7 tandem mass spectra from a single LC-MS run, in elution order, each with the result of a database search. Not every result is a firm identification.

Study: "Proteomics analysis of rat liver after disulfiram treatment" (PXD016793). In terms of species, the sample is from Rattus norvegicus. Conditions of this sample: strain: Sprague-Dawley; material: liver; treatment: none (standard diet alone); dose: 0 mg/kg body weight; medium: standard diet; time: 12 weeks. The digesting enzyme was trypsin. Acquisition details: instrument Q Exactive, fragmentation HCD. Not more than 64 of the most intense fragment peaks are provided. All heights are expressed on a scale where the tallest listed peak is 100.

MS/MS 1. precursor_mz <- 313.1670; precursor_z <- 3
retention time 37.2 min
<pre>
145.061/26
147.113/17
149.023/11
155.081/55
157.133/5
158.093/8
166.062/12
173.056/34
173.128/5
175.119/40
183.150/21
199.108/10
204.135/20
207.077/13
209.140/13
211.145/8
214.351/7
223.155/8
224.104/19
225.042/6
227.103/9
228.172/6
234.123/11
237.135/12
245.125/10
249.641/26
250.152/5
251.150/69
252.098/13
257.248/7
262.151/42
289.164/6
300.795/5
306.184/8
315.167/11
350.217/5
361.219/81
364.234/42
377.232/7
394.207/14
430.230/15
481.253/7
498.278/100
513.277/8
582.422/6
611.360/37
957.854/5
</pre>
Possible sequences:
1) GDGPLHVSR (0.99)
Backbone bonds with an ion: 6 of 8 | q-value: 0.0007 | Neutral mass: 936.479 Da
Explained peaks:
<pre>
145.061/26 <a2+>
147.113/17 <unknown>
149.023/11 <unknown>
155.081/55 <int(GP)>
157.133/5 <unknown>
158.093/8 <y1-NH3+>
166.062/12 <unknown>
173.056/34 <b2+>
173.128/5 <unknown>
175.119/40 <y1+>
183.150/21 <int(PL-CO)>
199.108/10 <unknown>
204.135/20 <unknown>
207.077/13 <unknown>
209.140/13 <int(HV-CO)>
211.145/8 <int(PL)>
214.351/7 <unknown>
223.155/8 <int(LH-CO)>
224.104/19 <unknown>
225.042/6 <unknown>
227.103/9 <unknown>
228.172/6 <unknown>
234.123/11 <unknown>
237.135/12 <int(HV)>
245.125/10 <y2-NH3+>
249.641/26 <y4++>
250.152/5 <unknown>
251.150/69 <int(LH)>
252.098/13 <unknown>
257.248/7 <unknown>
262.151/42 <y2+>
289.164/6 <unknown>
300.795/5 <unknown>
306.184/8 <y5++>
315.167/11 <unknown>
350.217/5 <int(LHV)>
361.219/81 <y3+>
364.234/42 <unknown>
377.232/7 <unknown>
394.207/14 <unknown>
430.230/15 <unknown>
481.253/7 <y4-NH3+>
498.278/100 <y4+>
513.277/8 <unknown>
582.422/6 <unknown>
611.360/37 <y5+>
957.854/5 <unknown>
</pre>

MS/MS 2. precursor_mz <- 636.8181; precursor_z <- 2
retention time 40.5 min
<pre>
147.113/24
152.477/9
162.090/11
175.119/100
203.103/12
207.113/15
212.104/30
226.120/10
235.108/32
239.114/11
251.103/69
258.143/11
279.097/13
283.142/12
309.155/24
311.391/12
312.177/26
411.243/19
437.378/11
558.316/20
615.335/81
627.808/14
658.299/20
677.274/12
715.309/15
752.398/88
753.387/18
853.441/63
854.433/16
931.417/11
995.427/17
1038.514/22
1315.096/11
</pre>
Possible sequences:
1) FSGQTHGFVHR (0.99)
Backbone bonds with an ion: 8 of 10 | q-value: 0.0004 | Organism: Rattus norvegicus | Neutral mass: 1271.622 Da
Explained peaks:
<pre>
147.113/24 <unknown>
152.477/9 <unknown>
162.090/11 <unknown>
175.119/100 <y1+>
203.103/12 <unknown>
207.113/15 <a2+>
212.104/30 <unknown>
226.120/10 <unknown>
235.108/32 <b2+>
239.114/11 <int(TH)>
251.103/69 <unknown>
258.143/11 <unknown>
279.097/13 <unknown>
283.142/12 <unknown>
309.155/24 <unknown>
311.391/12 <unknown>
312.177/26 <y2+>
411.243/19 <y3+>
437.378/11 <unknown>
558.316/20 <y4+>
615.335/81 <y5+>
627.808/14 <prec-H2O++>
658.299/20 <b6+>
677.274/12 <unknown>
715.309/15 <b7+>
752.398/88 <y6+>
753.387/18 <unknown>
853.441/63 <y7+>
854.433/16 <unknown>
931.417/11 <unknown>
995.427/17 <unknown>
1038.514/22 <y9+>
1315.096/11 <unknown>
</pre>

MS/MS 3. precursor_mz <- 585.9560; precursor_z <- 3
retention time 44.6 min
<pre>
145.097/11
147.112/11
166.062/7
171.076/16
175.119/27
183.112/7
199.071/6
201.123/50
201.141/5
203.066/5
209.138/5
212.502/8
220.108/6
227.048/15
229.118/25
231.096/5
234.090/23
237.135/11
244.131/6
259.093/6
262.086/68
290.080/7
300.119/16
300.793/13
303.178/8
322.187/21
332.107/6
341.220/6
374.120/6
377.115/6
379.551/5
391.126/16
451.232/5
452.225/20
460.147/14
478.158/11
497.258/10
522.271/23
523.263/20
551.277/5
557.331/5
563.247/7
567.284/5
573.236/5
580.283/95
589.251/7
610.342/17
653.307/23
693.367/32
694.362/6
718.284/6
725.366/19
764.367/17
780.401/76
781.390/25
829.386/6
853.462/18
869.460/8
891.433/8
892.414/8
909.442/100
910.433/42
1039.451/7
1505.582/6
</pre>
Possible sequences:
1) VETSDEEIKDLH[Carbamidomethyl]QR (0.90)
Backbone bonds with an ion: 7 of 13 | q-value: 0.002 | Neutral mass: 1754.846 Da
Explained peaks:
<pre>
145.097/11 <unknown>
147.112/11 <unknown>
166.062/7 <unknown>
171.076/16 <unknown>
175.119/27 <y1+>
183.112/7 <unknown>
199.071/6 <unknown>
201.123/50 <a2+>
201.141/5 <unknown>
203.066/5 <unknown>
209.138/5 <unknown>
212.502/8 <unknown>
220.108/6 <unknown>
227.048/15 <unknown>
229.118/25 <b2+>
231.096/5 <unknown>
234.090/23 <unknown>
237.135/11 <unknown>
244.131/6 <unknown>
259.093/6 <unknown>
262.086/68 <unknown>
290.080/7 <unknown>
300.119/16 <unknown>
300.793/13 <unknown>
303.178/8 <y2+>
322.187/21 <unknown>
332.107/6 <int(SDE)>
341.220/6 <unknown>
374.120/6 <int(DEE)>
377.115/6 <unknown>
379.551/5 <unknown>
391.126/16 <unknown>
451.232/5 <unknown>
452.225/20 <unknown>
460.147/14 <unknown>
478.158/11 <unknown>
497.258/10 <y3+>
522.271/23 <unknown>
523.263/20 <unknown>
551.277/5 <unknown>
557.331/5 <unknown>
563.247/7 <unknown>
567.284/5 <unknown>
573.236/5 <unknown>
580.283/95 <prec-NH3+++>
589.251/7 <unknown>
610.342/17 <y4+>
653.307/23 <unknown>
693.367/32 <unknown>
694.362/6 <unknown>
718.284/6 <unknown>
725.366/19 <y5+>
764.367/17 <y12++>
780.401/76 <unknown>
781.390/25 <unknown>
829.386/6 <unknown>
853.462/18 <y6+>
869.460/8 <unknown>
891.433/8 <unknown>
892.414/8 <unknown>
909.442/100 <unknown>
910.433/42 <unknown>
1039.451/7 <unknown>
1505.582/6 <unknown>
</pre>

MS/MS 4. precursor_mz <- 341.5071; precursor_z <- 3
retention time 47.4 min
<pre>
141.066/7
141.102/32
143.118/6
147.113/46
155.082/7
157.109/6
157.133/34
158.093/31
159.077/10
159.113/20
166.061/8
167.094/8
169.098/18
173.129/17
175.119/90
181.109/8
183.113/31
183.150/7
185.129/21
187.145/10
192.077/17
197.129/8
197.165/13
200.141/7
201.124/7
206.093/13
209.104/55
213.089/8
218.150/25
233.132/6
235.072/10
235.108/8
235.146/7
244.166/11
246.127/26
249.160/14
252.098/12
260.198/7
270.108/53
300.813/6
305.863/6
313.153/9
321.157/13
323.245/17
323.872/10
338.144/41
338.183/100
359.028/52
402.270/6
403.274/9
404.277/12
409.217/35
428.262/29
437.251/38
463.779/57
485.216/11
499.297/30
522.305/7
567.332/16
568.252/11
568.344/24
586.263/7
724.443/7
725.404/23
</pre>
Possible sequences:
1) AHEFTVYR (0.99)
Backbone bonds with an ion: 6 of 7 | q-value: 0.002 | Organism: Rattus norvegicus | Neutral mass: 1021.499 Da
Explained peaks:
<pre>
141.066/7 <unknown>
141.102/32 <unknown>
143.118/6 <unknown>
147.113/46 <unknown>
155.082/7 <unknown>
157.109/6 <y1-H2O+>
157.133/34 <unknown>
158.093/31 <y1-NH3+>
159.077/10 <unknown>
159.113/20 <unknown>
166.061/8 <unknown>
167.094/8 <unknown>
169.098/18 <unknown>
173.129/17 <unknown>
175.119/90 <y1+>
181.109/8 <a2+>
183.113/31 <unknown>
183.150/7 <unknown>
185.129/21 <unknown>
187.145/10 <unknown>
192.077/17 <unknown>
197.129/8 <unknown>
197.165/13 <unknown>
200.141/7 <unknown>
201.124/7 <unknown>
206.093/13 <unknown>
209.104/55 <b2+>
213.089/8 <unknown>
218.150/25 <unknown>
233.132/6 <unknown>
235.072/10 <unknown>
235.108/8 <unknown>
235.146/7 <unknown>
244.166/11 <unknown>
246.127/26 <unknown>
249.160/14 <unknown>
252.098/12 <unknown>
260.198/7 <unknown>
270.108/53 <unknown>
300.813/6 <unknown>
305.863/6 <unknown>
313.153/9 <unknown>
321.157/13 <y2-NH3+>
323.245/17 <unknown>
323.872/10 <unknown>
338.144/41 <b3+>
338.183/100 <y2+>
359.028/52 <unknown>
402.270/6 <unknown>
403.274/9 <unknown>
404.277/12 <unknown>
409.217/35 <unknown>
428.262/29 <unknown>
437.251/38 <y3+>
463.779/57 <unknown>
485.216/11 <b4+>
499.297/30 <unknown>
522.305/7 <unknown>
567.332/16 <unknown>
568.252/11 <b5-H2O+>
568.344/24 <unknown>
586.263/7 <b5+>
724.443/7 <unknown>
725.404/23 <unknown>
</pre>

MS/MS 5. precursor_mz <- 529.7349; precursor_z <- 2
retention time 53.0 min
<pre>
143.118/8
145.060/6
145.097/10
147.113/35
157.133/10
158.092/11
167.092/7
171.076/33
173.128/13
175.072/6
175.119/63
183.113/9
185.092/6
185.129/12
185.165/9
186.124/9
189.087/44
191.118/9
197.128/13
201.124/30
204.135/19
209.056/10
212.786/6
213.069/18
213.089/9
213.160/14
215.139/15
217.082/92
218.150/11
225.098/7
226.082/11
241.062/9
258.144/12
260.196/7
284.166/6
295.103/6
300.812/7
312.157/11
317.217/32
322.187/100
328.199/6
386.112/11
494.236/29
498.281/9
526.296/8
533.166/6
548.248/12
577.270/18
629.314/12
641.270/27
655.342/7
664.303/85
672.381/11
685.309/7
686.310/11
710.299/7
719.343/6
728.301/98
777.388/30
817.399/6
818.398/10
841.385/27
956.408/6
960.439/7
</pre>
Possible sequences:
1) TDISM[Oxidation]GDFR at M+1 (0.99)
Backbone bonds with an ion: 7 of 8 | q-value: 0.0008 | Organism: Rattus norvegicus | Neutral mass: 1057.455 Da (M+1 peak)
Explained peaks:
<pre>
143.118/8 <unknown>
145.060/6 <unknown>
145.097/10 <unknown>
147.113/35 <unknown>
157.133/10 <unknown>
158.092/11 <y1-NH3+>
167.092/7 <unknown>
171.076/33 <unknown>
173.128/13 <int(IS-CO)>
175.072/6 <unknown>
175.119/63 <y1+>
183.113/9 <int(IS-H2O)>
185.092/6 <unknown>
185.129/12 <unknown>
185.165/9 <unknown>
186.124/9 <unknown>
189.087/44 <a2+>
191.118/9 <unknown>
197.128/13 <unknown>
201.124/30 <int(IS)>
204.135/19 <unknown>
209.056/10 <unknown>
212.786/6 <unknown>
213.069/18 <unknown>
213.089/9 <unknown>
213.160/14 <unknown>
215.139/15 <unknown>
217.082/92 <b2+>
218.150/11 <unknown>
225.098/7 <unknown>
226.082/11 <unknown>
241.062/9 <unknown>
258.144/12 <unknown>
260.196/7 <unknown>
284.166/6 <unknown>
295.103/6 <unknown>
300.812/7 <unknown>
312.157/11 <b3-H2O+>
317.217/32 <unknown>
322.187/100 <y2+>
328.199/6 <unknown>
386.112/11 <unknown>
494.236/29 <y4+>
498.281/9 <unknown>
526.296/8 <unknown>
533.166/6 <unknown>
548.248/12 <unknown>
577.270/18 <y5-CH4SO+>
629.314/12 <unknown>
641.270/27 <y5+>
655.342/7 <unknown>
664.303/85 <y6-CH4SO+>
672.381/11 <unknown>
685.309/7 <unknown>
686.310/11 <unknown>
710.299/7 <y6-H2O+>
719.343/6 <unknown>
728.301/98 <y6+>
777.388/30 <y7-CH4SO+>
817.399/6 <unknown>
818.398/10 <unknown>
841.385/27 <y7+>
956.408/6 <y8+>
960.439/7 <unknown>
</pre>

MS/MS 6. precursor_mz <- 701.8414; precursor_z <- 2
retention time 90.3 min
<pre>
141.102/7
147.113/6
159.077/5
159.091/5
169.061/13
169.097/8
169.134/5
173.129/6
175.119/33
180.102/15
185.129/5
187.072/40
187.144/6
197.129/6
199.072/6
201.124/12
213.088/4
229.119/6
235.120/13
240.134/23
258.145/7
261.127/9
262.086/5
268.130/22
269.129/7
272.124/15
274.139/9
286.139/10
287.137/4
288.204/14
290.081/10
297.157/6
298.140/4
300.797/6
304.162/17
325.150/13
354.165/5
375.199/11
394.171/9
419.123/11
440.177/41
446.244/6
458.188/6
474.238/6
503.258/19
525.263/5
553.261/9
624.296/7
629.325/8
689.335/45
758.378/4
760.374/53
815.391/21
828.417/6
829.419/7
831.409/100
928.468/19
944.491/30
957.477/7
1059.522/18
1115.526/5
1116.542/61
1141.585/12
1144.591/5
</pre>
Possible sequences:
1) EGVGDIAAWQAER at M+1 (0.99)
Backbone bonds with an ion: 11 of 12 | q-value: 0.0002 | Neutral mass: 1401.668 Da (M+1 peak)
Explained peaks:
<pre>
141.102/7 <unknown>
147.113/6 <unknown>
159.077/5 <a2+>
159.091/5 <imm. W>
169.061/13 <b2-H2O+>
169.097/8 <unknown>
169.134/5 <unknown>
173.129/6 <unknown>
175.119/33 <y1+>
180.102/15 <unknown>
185.129/5 <int(IA)>
187.072/40 <b2+>
187.144/6 <unknown>
197.129/6 <unknown>
199.072/6 <unknown>
201.124/12 <int(DI-CO)>
213.088/4 <unknown>
229.119/6 <int(DI)>
235.120/13 <unknown>
240.134/23 <unknown>
258.145/7 <a3+>
261.127/9 <unknown>
262.086/5 <unknown>
268.130/22 <b3-H2O+>
269.129/7 <unknown>
272.124/15 <int(VGD)>
274.139/9 <unknown>
286.139/10 <b3+>
287.137/4 <y2-NH3+>
288.204/14 <unknown>
290.081/10 <unknown>
297.157/6 <unknown>
298.140/4 <unknown>
300.797/6 <unknown>
304.162/17 <y2+>
325.150/13 <b4-H2O+>
354.165/5 <unknown>
375.199/11 <y3+>
394.171/9 <unknown>
419.123/11 <unknown>
440.177/41 <b5-H2O+>
446.244/6 <unknown>
458.188/6 <b5+>
474.238/6 <unknown>
503.258/19 <y4+>
525.263/5 <unknown>
553.261/9 <b6-H2O+>
624.296/7 <b7-H2O+>
629.325/8 <unknown>
689.335/45 <y5+>
758.378/4 <unknown>
760.374/53 <y6+>
815.391/21 <unknown>
828.417/6 <unknown>
829.419/7 <unknown>
831.409/100 <y7+>
928.468/19 <unknown>
944.491/30 <y8+>
957.477/7 <unknown>
1059.522/18 <y9+>
1115.526/5 <unknown>
1116.542/61 <y10+>
1141.585/12 <unknown>
1144.591/5 <unknown>
</pre>

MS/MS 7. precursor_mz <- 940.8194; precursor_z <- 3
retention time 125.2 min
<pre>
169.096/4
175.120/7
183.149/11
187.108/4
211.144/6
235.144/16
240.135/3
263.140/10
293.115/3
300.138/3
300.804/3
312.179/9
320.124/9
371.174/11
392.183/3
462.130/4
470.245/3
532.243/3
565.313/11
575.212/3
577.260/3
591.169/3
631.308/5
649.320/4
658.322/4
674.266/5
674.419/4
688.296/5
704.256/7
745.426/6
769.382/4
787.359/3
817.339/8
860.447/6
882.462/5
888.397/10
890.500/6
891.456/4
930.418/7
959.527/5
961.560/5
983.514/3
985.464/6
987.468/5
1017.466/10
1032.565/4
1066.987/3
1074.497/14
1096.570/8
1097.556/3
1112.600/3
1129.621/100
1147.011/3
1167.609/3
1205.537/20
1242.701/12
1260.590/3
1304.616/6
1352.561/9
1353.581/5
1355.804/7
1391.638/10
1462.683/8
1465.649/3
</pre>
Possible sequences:
1) VYEGSILEADC[Carbamidomethyl]DILIPAASEK[Carbamidomethyl]QLTK (0.30)
2) VYEGSILEADC[Carbamidomethyl]DILIPAASEKQLTK[Carbamidomethyl] (0.10)
Too few site-determining ions to place the modification firmly.
Neutral mass: 2819.436 Da
Explained peaks for the first candidate:
<pre>
169.096/4 <int(PA)>
175.120/7 <unknown>
183.149/11 <int(IP-CO)>
187.108/4 <unknown>
211.144/6 <int(IP)>
235.144/16 <a2+>
240.135/3 <int(PAA)>
263.140/10 <b2+>
293.115/3 <int(YE)>
300.138/3 <unknown>
300.804/3 <unknown>
312.179/9 <unknown>
320.124/9 <unknown>
371.174/11 <unknown>
392.183/3 <b3+>
462.130/4 <int(ADC[Carbamidomethyl]D)>
470.245/3 <unknown>
532.243/3 <unknown>
565.313/11 <y10++>
575.212/3 <unknown>
577.260/3 <unknown>
591.169/3 <unknown>
631.308/5 <b6-H2O+>
649.320/4 <b6+>
658.322/4 <unknown>
674.266/5 <unknown>
674.419/4 <y5+>
688.296/5 <unknown>
704.256/7 <unknown>
745.426/6 <unknown>
769.382/4 <unknown>
787.359/3 <unknown>
817.339/8 <unknown>
860.447/6 <unknown>
882.462/5 <unknown>
888.397/10 <unknown>
890.500/6 <y7+>
891.456/4 <b8+>
930.418/7 <unknown>
959.527/5 <unknown>
961.560/5 <unknown>
983.514/3 <unknown>
985.464/6 <unknown>
987.468/5 <unknown>
1017.466/10 <unknown>
1032.565/4 <y9+>
1066.987/3 <unknown>
1074.497/14 <unknown>
1096.570/8 <unknown>
1097.556/3 <unknown>
1112.600/3 <y10-NH3+>
1129.621/100 <y10+>
1147.011/3 <unknown>
1167.609/3 <unknown>
1205.537/20 <unknown>
1242.701/12 <y11+>
1260.590/3 <unknown>
1304.616/6 <unknown>
1352.561/9 <b12+>
1353.581/5 <unknown>
1355.804/7 <y12+>
1391.638/10 <unknown>
1462.683/8 <unknown>
1465.649/3 <b13+>
</pre>